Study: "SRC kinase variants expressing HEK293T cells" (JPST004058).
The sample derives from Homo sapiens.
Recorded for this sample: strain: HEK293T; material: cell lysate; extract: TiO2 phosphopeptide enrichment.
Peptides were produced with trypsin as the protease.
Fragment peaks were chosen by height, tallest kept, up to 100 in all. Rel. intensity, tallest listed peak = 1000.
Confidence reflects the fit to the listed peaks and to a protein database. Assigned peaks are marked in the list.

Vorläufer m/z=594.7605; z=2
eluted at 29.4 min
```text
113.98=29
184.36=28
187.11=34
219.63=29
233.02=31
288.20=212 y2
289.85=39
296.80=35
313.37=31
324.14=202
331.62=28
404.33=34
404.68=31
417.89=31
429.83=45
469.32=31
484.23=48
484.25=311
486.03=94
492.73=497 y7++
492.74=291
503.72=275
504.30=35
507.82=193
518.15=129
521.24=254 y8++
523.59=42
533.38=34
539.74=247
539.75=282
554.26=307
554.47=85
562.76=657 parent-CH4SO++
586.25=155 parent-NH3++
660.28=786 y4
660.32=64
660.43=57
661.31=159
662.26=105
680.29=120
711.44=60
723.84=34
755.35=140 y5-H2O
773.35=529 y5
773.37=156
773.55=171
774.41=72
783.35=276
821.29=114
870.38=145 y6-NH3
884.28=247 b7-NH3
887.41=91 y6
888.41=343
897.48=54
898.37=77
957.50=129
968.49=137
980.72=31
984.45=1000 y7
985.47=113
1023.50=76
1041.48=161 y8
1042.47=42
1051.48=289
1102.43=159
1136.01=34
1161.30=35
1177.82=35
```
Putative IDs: {"M(ox)GPNIY(ph)ELR": "99%"}
Modified residues: oxidation on M1 and phosphorylation on Y6 | Chemical formula: C48H78N13O18PS | Error: +1.5 ppm | Explained intensity: 45% | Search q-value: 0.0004 | Measured neutral mass: 1187.506 Da | Order not fixed by the main ion series: Y6-E7, L8-R9